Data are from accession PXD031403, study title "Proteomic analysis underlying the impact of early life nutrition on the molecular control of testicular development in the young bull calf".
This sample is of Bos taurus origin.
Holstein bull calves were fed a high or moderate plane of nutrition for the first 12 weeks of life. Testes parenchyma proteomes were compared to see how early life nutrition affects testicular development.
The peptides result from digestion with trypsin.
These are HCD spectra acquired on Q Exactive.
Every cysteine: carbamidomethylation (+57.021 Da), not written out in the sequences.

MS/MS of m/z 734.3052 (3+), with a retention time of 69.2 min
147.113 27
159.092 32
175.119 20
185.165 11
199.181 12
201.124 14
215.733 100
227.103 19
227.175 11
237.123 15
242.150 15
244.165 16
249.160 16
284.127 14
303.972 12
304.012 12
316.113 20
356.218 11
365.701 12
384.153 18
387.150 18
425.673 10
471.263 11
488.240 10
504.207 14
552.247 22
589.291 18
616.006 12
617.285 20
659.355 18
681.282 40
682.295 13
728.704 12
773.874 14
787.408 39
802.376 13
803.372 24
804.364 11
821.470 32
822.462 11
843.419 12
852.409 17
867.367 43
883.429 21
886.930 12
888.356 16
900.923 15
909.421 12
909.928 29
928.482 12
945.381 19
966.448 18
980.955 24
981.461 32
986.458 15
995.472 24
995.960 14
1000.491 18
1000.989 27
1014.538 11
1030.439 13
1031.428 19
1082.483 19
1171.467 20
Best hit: APWM(ox)EQEGPEYWEEM(ox)TR, probability 90%
Calculated monoisotopic mass: 2199.8878 Da | Bond coverage: 7 of 16 | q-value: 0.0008 | Neutral mass: 2199.894 Da
Fragment annotation: imm(W) at 159.092, y1 at 175.119, y6-NH3++ at 425.673, y4 at 552.247, y5-CH4SO at 617.285, y5 at 681.282, y6-CH4SO at 803.372, y6 at 867.367, b7 at 888.356, b8 at 945.381, y7 at 1030.439, b10 at 1171.467